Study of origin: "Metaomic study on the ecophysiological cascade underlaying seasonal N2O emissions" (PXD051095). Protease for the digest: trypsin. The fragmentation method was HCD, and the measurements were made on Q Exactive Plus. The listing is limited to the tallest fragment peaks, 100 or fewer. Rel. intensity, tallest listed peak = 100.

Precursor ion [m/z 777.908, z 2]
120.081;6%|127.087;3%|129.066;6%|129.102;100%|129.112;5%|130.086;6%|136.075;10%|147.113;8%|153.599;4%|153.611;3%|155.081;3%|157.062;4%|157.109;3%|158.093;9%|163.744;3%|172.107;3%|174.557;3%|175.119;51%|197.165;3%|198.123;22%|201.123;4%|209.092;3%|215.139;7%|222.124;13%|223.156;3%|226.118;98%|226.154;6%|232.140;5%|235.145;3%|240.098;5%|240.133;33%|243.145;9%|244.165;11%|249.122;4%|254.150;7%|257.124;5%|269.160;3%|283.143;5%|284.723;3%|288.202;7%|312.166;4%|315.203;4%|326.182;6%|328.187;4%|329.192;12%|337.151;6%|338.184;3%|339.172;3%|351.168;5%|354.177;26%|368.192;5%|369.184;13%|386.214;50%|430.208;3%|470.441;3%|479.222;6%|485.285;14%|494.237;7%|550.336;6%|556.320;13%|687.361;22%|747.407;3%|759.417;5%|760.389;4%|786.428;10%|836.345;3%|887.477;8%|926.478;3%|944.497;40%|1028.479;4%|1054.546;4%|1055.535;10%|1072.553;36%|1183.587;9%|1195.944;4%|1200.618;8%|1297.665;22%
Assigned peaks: 175.119 is y1, 232.140 is y2, 329.192 is y3, 386.214 is y4, 485.285 is y5, 556.320 is y6, 687.361 is y7, 786.428 is y8, 887.477 is y9, 944.497 is y10, 1072.553 is y11, 1200.618 is y12, 1297.665 is y13, 157.109 is y1-H2O, 158.093 is y1-NH3, 312.166 is y3-NH3, 369.184 is y4-NH3, 926.478 is y10-H2O, 1054.546 is y11-H2O, 1055.535 is y11-NH3, 1183.587 is y12-NH3, 240.133 is b2-H2O, 127.087 is GP-CO internal, 155.081 is GP internal, 198.123 is PQ-CO internal, 201.123 is TV internal, 226.118 is PQ internal, 226.154 is KP internal, 254.150 is VGP internal, 257.124 is QQ internal, 354.177 is PQQ internal, 129.112 is imm(R)
Candidate: EKPQQGTVMAVGPGR
Conf.: 99%
Other contenders: none close
Mods: none | Molecular formula: C65H111N21O21S | Bonds covered: 13 of 14 | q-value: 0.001 | Source protein: Co-chaperonin GroES (groES, R4YWT4) | Order not shown by the fragments: E1-K2